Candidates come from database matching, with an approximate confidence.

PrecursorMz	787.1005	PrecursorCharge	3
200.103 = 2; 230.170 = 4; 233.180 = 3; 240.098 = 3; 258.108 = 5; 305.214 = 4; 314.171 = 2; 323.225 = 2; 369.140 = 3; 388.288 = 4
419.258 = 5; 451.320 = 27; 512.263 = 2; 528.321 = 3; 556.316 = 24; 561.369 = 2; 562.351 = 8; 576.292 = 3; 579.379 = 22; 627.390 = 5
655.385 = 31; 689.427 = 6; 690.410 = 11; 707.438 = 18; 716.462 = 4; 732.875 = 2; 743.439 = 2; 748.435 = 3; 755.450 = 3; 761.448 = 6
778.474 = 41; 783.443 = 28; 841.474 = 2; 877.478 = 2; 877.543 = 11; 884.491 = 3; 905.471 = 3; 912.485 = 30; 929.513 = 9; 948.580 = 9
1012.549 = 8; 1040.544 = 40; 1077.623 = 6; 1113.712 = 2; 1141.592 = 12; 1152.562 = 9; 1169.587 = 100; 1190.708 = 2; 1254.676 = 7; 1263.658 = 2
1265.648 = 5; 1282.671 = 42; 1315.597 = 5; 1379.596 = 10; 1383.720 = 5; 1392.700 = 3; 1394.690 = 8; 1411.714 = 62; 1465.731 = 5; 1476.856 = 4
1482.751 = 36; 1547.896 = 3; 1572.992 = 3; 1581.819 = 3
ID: (+304.21)-NHVQEQELEAVAQQK(+304.21)
Certainty: confident, 99%
Modified residues: a TMTpro tag on the N-terminus and a TMTpro tag on K15; Molecular formula: C89[13C]14H169N25[15N]4O33; Calculated monoisotopic mass: 2358.2789 Da; Precursor mass error: +0.3 ppm; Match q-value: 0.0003; Precursor neutral mass: 2358.280 Da
Interpreted peaks: 451.320 (y1+), 579.379 (y2+), 707.438 (y3+), 778.474 (y4+), 877.543 (y5+), 948.580 (y6+), 1077.623 (y7+), 1190.708 (y8+), 419.258 (b1+), 556.316 (b2+), 655.385 (b3+), 783.443 (b4+), 912.485 (b5+), 1040.544 (b6+), 1169.587 (b7+), 1282.671 (b8+), 1411.714 (b9+), 1482.751 (b10+), 1581.819 (b11+), 561.369 (y2-H2O+), 562.351 (y2-NH3+), 689.427 (y3-H2O+), 690.410 (y3-NH3+), 761.448 (y4-NH3+), 512.263 (b6-NH3++), 1152.562 (b7-NH3+), 576.292 (b7-H2O++), 1265.648 (b8-NH3+), 1394.690 (b9-NH3+), 1465.731 (b10-NH3+), 732.875 (b10-H2O++), 528.321 (a2+), 627.390 (a3+), 755.450 (a4+), 884.491 (a5+), 1012.549 (a6+), 1141.592 (a7+), 1254.676 (a8+), 1383.720 (a9+), 200.103 (AQ internal), 240.098 (QE-H2O internal), 258.108 (QE internal), 314.171 (LEA internal), 305.214 (tag ion)

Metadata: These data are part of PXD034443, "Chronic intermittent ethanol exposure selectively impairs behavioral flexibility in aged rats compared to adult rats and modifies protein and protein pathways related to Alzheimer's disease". The material is from Rattus norvegicus. Sample conditions: material: hippocampus; time: aged (70 weeks old at start); tmt mix: ethanol gavage and water gavage rats; fraction: 15. Enzymatic digestion was performed using trypsin. The instrument used was Q Exactive HF.